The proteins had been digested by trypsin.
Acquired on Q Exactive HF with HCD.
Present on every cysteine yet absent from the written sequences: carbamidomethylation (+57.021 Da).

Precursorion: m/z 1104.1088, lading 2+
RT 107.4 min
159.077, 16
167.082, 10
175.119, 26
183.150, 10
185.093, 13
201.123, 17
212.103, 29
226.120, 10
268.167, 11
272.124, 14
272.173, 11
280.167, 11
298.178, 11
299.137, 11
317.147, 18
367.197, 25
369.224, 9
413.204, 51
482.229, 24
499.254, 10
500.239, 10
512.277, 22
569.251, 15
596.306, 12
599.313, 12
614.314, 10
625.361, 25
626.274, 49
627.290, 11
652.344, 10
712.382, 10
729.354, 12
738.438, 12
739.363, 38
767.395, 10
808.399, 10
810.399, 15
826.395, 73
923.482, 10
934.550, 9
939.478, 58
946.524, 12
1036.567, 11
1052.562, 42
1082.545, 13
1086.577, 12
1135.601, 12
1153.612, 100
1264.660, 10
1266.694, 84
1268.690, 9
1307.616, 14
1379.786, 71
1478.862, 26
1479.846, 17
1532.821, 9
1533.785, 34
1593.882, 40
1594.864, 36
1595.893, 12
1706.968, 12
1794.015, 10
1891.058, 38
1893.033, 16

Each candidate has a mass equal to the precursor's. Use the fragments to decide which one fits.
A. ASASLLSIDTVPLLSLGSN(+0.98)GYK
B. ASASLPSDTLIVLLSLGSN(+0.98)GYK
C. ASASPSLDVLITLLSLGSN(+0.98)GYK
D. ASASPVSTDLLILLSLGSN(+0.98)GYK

C fits best.

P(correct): 90%
Fragment assignments: [(367.20, "y3"), (482.23, "y4"), (569.25, "y5"), (626.27, "y6"), (739.36, "y7"), (826.40, "y8"), (939.48, "y9"), (1052.56, "y10"), (1153.61, "y11"), (1266.69, "y12"), (1379.79, "y13"), (1478.86, "y14"), (1593.88, "y15"), (1706.97, "y16"), (1794.02, "y17"), (1891.06, "y18"), (159.08, "b2"), (317.15, "b4"), (614.31, "b7"), (729.35, "b8"), (1268.69, "b13"), (808.40, "y8-H2O"), (1135.60, "y11-H2O"), (212.10, "b3-H2O"), (299.14, "b4-H2O"), (596.31, "b7-H2O"), (810.40, "b9-H2O"), (923.48, "b10-H2O"), (1036.57, "b11-H2O"), (167.08, "int(SP-H2O)"), (185.09, "int(SP)"), (201.12, "int(SL)"), (272.12, "int(SPS)"), (280.17, "int(PSL-H2O)"), (298.18, "int(PSL)"), (413.20, "int(PSLD)")]